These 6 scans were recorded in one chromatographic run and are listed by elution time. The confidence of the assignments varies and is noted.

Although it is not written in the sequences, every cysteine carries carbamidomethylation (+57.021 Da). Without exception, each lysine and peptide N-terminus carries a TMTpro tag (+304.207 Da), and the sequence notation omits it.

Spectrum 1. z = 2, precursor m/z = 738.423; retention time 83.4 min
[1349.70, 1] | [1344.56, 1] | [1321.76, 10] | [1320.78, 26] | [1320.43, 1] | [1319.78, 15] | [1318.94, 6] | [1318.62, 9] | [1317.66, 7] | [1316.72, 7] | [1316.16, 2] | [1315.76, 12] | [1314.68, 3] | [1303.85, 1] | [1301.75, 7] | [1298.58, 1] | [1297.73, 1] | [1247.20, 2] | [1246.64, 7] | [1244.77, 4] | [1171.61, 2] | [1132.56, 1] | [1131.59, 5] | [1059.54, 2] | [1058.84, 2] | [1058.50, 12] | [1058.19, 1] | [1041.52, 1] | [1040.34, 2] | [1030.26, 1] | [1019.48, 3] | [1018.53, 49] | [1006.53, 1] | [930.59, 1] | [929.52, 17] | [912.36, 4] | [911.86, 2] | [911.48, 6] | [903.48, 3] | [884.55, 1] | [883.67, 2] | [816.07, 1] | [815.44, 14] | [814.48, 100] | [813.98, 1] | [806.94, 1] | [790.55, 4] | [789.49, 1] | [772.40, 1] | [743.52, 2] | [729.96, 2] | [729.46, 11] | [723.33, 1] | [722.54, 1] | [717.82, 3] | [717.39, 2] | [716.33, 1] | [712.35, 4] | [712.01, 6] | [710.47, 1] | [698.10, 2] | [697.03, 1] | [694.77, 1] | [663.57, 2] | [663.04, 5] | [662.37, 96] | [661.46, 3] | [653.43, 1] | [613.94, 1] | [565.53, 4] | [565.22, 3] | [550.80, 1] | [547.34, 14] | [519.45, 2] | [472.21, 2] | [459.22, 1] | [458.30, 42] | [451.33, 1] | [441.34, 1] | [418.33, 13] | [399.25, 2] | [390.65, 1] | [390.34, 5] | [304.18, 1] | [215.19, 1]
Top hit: LEN(deam)AGLDLLGR
How sure: very high, 98%
Modified residues: deamidation on N3
Monoisotopic mass: 1474.8316 Da
Matched intensity: 67%
Neutral mass: 1474.831 Da
Assigned peaks: 390.34 = a1+ | 418.33 = b1+ | 458.30 = y4+ | 459.22 = y4+ isotope | 519.45 = a2+ | 547.34 = b2+ | 662.37 = b3+ | 729.46 = p-H2O++ | 743.52 = y7+ | 790.55 = b5+ | 814.48 = y8+ | 815.44 = y8+ isotope | 903.48 = b6+ | 911.48 = y9-H2O+ | 929.52 = y9+ | 930.59 = y9+ isotope | 1018.53 = b7+ | 1019.48 = b7+ isotope | 1058.50 = y10+ | 1131.59 = b8+ | 1132.56 = b8+ isotope | 1244.77 = b9+ | 1301.75 = b10+

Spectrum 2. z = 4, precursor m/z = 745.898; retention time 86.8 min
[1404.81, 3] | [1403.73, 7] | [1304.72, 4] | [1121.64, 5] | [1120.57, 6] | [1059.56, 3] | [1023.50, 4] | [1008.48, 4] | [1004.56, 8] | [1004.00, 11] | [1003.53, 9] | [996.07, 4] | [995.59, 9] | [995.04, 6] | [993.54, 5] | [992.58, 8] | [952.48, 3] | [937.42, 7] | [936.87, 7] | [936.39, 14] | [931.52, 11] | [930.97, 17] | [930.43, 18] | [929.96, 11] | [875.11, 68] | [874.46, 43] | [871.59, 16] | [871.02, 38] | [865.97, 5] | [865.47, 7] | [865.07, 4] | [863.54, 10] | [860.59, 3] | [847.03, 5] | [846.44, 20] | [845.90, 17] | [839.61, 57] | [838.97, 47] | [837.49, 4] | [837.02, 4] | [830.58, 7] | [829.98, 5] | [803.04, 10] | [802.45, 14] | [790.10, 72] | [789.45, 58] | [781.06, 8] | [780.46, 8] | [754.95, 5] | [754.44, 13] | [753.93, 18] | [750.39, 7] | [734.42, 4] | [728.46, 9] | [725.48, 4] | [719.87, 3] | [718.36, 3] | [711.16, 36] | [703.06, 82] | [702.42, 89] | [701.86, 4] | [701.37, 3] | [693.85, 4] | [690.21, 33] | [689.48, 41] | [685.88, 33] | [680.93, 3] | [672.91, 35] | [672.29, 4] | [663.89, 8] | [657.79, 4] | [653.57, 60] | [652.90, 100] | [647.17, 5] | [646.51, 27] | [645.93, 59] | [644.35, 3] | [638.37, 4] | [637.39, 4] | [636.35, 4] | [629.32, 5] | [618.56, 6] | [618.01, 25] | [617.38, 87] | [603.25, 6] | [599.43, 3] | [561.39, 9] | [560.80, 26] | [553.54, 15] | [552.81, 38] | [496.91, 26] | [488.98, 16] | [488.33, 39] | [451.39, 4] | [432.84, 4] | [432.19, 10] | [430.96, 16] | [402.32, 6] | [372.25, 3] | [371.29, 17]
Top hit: MEANLEQLAVAESWEN(deam)GKPVR
How sure: very high, 98%
Modified residues: deamidation on N16
Monoisotopic mass: 2979.5621 Da
Matched intensity: 37%
Protein: Aldehyde dehydrogenase (KY5_0560, A0A291Q245)
Species: Streptomyces formicae
Neutral mass: 2979.563 Da
Assigned peaks: 371.29 = y3+ | 372.25 = y3+ isotope | 430.96 = y5++ | 488.33 = y6++ | 496.91 = b6++ or y10-H2O+++ | 552.81 = y7++ | 560.80 = b7++ | 636.35 = b3+ | 645.93 = y8++ | 663.89 = y15+++ | 689.48 = y9++ | 702.42 = b10++ | 750.39 = b4+ | 753.93 = y10++ | 789.45 = y11++ | 802.45 = b12++ | 838.97 = y12++ | 845.90 = b13++ | 860.59 = y5+ | 863.54 = b5+ | 874.46 = y13++ | 929.96 = b14-H2O++ | 930.97 = y14++ | 992.58 = b6+ | 993.54 = b6+ isotope | 1003.53 = b15++ | 1059.56 = y16++ | 1120.57 = b7+ | 1121.64 = b7+ isotope | 1304.72 = b9+

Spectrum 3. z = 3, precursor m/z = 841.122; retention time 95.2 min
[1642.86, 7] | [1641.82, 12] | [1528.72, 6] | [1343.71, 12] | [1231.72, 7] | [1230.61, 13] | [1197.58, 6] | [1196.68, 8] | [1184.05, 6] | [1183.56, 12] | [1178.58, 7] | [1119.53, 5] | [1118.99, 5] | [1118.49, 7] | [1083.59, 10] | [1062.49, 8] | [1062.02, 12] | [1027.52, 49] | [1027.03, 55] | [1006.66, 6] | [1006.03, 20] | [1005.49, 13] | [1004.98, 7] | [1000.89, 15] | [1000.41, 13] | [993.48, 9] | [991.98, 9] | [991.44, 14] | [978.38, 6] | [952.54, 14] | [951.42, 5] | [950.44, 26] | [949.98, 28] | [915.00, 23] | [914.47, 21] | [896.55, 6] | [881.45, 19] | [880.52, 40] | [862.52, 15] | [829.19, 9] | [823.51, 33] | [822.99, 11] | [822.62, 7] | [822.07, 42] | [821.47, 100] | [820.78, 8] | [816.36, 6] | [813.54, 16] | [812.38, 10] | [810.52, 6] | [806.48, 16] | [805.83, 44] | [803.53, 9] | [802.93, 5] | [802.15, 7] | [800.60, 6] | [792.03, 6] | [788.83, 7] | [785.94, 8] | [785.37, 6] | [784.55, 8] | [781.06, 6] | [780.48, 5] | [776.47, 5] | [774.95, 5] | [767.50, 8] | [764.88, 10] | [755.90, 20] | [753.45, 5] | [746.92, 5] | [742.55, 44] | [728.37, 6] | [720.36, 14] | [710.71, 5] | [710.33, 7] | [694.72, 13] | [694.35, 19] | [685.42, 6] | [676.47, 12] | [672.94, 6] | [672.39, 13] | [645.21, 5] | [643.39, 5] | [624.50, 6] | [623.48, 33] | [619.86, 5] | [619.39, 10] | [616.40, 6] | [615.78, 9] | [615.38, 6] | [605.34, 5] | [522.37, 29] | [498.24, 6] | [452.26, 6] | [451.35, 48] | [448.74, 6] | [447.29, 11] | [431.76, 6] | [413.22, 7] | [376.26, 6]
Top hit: GDYLQAN(deam)YLGQIWATAK
How sure: high, 90%
Modified residues: deamidation on N7
Monoisotopic mass: 2520.3510 Da
Matched intensity: 36%
Protein: peptidylprolyl isomerase (KY5_1441c, A0A291Q428)
Species: Streptomyces formicae
Neutral mass: 2520.344 Da
Assigned peaks: 451.35 = y1+ | 452.26 = y1+ isotope | 522.37 = y2+ | 605.34 = y3-H2O+ | 615.78 = b8++ | 623.48 = y3+ | 624.50 = y3+ isotope | 672.39 = b9++ | 676.47 = y4-H2O+ | 694.35 = y4+ | 753.45 = b4+ | 755.90 = b11-H2O++ | 764.88 = b11++ | 776.47 = y11-H2O++ | 862.52 = y5-H2O+ | 880.52 = y5+ | 914.47 = b13++ | 949.98 = b14++ | 952.54 = b6+ | 991.44 = b15-H2O++ | 993.48 = y6+ | 1000.89 = b15++ | 1027.03 = b16-H2O++ | 1230.61 = b8+ | 1231.72 = b8+ isotope | 1343.71 = b9+ | 1528.72 = b11+ | 1641.82 = b12+ | 1642.86 = b12+ isotope

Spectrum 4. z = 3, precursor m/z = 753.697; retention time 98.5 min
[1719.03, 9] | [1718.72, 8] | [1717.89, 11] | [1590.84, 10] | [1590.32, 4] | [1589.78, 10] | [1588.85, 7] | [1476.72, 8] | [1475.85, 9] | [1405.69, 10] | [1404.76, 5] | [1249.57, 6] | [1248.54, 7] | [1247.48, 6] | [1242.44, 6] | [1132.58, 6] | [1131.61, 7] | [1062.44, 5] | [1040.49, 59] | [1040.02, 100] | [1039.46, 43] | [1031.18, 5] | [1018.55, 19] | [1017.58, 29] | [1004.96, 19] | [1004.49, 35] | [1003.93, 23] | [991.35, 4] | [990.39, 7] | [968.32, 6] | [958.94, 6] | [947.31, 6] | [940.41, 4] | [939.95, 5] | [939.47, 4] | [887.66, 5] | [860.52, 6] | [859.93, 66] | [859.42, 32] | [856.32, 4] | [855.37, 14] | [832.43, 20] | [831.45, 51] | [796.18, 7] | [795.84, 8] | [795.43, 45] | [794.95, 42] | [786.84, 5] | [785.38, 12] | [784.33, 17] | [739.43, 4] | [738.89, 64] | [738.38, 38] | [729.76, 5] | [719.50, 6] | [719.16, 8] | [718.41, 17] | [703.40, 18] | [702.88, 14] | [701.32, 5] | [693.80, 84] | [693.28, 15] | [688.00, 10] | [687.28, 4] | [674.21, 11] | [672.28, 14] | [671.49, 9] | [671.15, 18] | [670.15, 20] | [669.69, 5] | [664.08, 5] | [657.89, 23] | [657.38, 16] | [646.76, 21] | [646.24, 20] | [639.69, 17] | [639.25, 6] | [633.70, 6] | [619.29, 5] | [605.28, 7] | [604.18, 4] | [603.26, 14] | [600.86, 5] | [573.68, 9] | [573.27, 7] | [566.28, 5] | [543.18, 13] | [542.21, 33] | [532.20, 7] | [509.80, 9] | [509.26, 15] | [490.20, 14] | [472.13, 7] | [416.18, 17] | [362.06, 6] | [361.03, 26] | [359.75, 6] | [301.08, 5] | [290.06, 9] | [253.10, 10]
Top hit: GDQILWNCLALECEAY
How sure: high, 90%
Modified residues: only the fixed ones
Monoisotopic mass: 2258.0672 Da
Matched intensity: 42%
Protein: Uncharacterized protein (KY5_6404c, A0A291QIL1)
Species: Streptomyces formicae
Neutral mass: 2258.069 Da
Assigned peaks: 253.10 = y2+ | 542.21 = y4+ | 543.18 = y4+ isotope | 605.28 = b3+ | 646.76 = b8++ | 693.80 = b9-H2O++ | 701.32 = b4-NH3+ | 702.88 = b9++ | 718.41 = b4+ | 738.38 = b10++ | 784.33 = y6+ | 795.43 = b11++ | 831.45 = b5+ | 832.43 = b5+ isotope | 855.37 = y7+ | 856.32 = y7+ isotope | 859.93 = b12++ | 939.47 = b13++ | 968.32 = y8+ | 1003.93 = b14++ | 1017.58 = b6+ | 1018.55 = b6+ isotope | 1039.46 = b15++ | 1131.61 = b7+ | 1132.58 = b7+ isotope | 1242.44 = y10+ | 1404.76 = b9+ | 1475.85 = b10+ | 1476.72 = b10+ isotope | 1588.85 = b11+ | 1717.89 = b12+ | 1718.72 = b12+ isotope

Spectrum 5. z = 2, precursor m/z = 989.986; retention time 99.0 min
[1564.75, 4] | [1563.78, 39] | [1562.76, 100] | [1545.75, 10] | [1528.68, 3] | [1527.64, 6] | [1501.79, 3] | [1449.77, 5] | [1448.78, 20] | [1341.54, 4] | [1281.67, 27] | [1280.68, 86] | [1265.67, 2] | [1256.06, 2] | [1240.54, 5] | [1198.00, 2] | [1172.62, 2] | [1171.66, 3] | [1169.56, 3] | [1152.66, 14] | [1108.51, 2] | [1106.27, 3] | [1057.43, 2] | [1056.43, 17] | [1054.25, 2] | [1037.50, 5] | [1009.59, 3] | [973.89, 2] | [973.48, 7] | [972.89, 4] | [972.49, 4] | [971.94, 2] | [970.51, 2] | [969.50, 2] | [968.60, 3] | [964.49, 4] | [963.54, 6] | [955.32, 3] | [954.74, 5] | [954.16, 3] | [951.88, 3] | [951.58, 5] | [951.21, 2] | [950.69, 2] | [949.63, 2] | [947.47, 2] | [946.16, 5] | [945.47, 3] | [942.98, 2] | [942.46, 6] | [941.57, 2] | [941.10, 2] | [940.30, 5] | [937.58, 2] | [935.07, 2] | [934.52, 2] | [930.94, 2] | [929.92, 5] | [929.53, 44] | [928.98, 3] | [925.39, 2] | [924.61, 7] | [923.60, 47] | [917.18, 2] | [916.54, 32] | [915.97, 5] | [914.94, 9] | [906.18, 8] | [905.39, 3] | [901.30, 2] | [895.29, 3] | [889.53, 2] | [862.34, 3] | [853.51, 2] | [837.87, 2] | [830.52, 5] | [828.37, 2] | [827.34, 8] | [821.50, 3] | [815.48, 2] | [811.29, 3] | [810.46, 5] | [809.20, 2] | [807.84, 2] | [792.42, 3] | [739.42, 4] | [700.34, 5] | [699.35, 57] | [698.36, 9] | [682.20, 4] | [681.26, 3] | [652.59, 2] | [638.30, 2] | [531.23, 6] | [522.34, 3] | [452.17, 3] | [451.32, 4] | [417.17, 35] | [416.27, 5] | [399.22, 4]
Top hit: FWTAINDQPANPWN(deam)
How sure: moderate, 80%
Other candidates: FWTAINDQPAN(deam)PWN, very low, 15%
Positional isomers that this scan does not fully resolve.
Protein: Flagellar hook-length control protein FliK (KY5_7610, A0A291QM47)
Species: Streptomyces formicae
Neutral mass: 1977.957 Da
Assigned peaks for the leading candidate: 399.22 = y3-H2O+ | 417.17 = y3+ | 531.23 = y4+ | 638.30 = b2+ | 699.35 = y6+ | 700.34 = y6+ isotope | 739.42 = b3+ | 792.42 = b4-H2O+ | 810.46 = b4+ | 811.29 = b4+ isotope | 827.34 = y7+ | 828.37 = y7+ isotope | 923.60 = b5+ | 924.61 = b5+ isotope | 942.46 = y8+ | 1009.59 = a6+ | 1037.50 = b6+ | 1056.43 = y9+ | 1057.43 = y9+ isotope | 1152.66 = b7+ | 1169.56 = y10+ | 1240.54 = y11+ | 1280.68 = b8+ | 1281.67 = b8+ isotope | 1341.54 = y12+ | 1448.78 = b10+ | 1449.77 = b10+ isotope | 1527.64 = y13+ | 1528.68 = y13+ isotope | 1545.75 = b11-NH3+ | 1562.76 = b11+ | 1563.78 = b11+ isotope

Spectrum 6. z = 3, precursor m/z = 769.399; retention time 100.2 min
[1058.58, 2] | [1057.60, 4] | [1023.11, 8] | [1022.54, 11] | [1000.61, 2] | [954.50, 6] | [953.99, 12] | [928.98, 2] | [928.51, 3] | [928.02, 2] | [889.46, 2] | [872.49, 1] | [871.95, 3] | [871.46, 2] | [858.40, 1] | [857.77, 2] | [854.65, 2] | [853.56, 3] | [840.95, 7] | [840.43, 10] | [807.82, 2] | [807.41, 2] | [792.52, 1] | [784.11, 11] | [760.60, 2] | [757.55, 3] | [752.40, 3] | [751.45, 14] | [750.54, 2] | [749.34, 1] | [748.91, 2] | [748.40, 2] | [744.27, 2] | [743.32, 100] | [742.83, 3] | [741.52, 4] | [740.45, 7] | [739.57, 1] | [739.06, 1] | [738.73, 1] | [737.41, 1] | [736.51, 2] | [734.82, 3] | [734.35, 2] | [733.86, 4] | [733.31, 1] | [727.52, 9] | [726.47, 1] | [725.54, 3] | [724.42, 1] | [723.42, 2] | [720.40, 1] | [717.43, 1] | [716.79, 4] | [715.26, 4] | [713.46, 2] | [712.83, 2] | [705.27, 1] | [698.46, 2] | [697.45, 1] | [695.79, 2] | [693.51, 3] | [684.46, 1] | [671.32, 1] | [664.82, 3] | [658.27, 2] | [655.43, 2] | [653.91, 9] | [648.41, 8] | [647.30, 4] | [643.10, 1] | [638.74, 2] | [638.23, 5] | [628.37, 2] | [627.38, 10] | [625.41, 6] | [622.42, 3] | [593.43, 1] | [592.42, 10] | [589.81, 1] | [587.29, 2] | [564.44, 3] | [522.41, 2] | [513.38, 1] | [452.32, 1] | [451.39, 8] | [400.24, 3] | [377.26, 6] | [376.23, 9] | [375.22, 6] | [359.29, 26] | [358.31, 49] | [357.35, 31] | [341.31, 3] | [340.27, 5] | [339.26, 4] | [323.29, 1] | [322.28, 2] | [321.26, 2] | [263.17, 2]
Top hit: STVPAECEAGFLINLHPF
How sure: high, 90%
Modified residues: only the fixed ones
Monoisotopic mass: 2305.1737 Da
Matched intensity: 23%
Protein: Zinc carboxypeptidase (KY5_1872c, A0A291Q522)
Species: Streptomyces formicae
Neutral mass: 2305.175 Da
Assigned peaks: 400.24 = y3+ | 564.44 = a3+ | 592.42 = b3+ | 593.43 = b3+ isotope | 625.41 = b9++ | 627.38 = y5+ | 628.37 = y5+ isotope | 653.91 = b10++ | 727.52 = b11++ | 740.45 = y6+ | 741.52 = y6+ isotope | 760.60 = b5+ | 784.11 = b12++ | 840.43 = b13++ | 853.56 = y7+ | 854.65 = y7+ isotope | 889.46 = b6+ | 953.99 = b15++ | 1022.54 = b16++ | 1057.60 = y9+ | 1058.58 = y9+ isotope

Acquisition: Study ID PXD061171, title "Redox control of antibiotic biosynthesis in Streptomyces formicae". The sample under study is from Streptomyces formicae. Experimental condition: material: whole-cell biomass; medium: SFM agar; time: 5 days growth. Protease used: trypsin. The fragmentation method was CID, and the measurements were made on Orbitrap Eclipse. Fragments were measured at unit resolution, so match them within 0.5 m/z.